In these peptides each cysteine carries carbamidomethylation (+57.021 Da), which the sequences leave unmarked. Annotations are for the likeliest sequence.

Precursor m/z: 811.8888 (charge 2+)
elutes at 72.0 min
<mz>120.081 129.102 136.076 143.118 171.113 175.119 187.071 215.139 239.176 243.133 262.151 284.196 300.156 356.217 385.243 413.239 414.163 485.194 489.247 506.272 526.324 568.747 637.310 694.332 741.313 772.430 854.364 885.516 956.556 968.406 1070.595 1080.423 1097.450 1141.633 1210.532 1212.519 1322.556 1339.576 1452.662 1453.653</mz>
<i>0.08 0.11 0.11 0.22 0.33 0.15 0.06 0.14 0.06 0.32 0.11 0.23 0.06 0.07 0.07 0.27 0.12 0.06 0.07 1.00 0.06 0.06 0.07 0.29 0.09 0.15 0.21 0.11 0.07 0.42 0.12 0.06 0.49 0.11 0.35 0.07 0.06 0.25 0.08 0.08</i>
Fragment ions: 175.12: y1 +R | 262.15: y2 +S | 506.27: y4 +PF | 637.31: y5 +M | 694.33: y6 +G | 854.36: y7 +C | 968.41: y8 +N | 1097.45: y9 +E | 1210.53: y10 +L | 1339.58: y11 +E | 1452.66: y12 +I | 171.11: b2 +AV | 284.20: b3 +I | 413.24: b4 +E | 526.32: b5 +L | 489.25: y4-NH3 | 1080.42: y9-NH3 | 1322.56: y11-NH3 | 143.12: a2 | 385.24: a4 | 215.14: int IE-CO | 243.13: int IE | 356.22: int IEL | 120.08: imm. F | 1453.65: y12 13C
Interpretation: AVIELENCGMPFSR (0.99)
Molecular formula: C69H111N19O22S2; Mass error: +2.3 ppm; Backbone bonds with an ion: 11 of 13; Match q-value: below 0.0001; Source protein: Succinate dehydrogenase [ubiquinone] flavoprotein subunit, mitochondrial (100119074, A0A7M6UDF0); Protein positions: 146-159

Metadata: Sample origin: Nasonia vitripennis. Digested with trypsin. Instrument of acquisition: Q Exactive HF.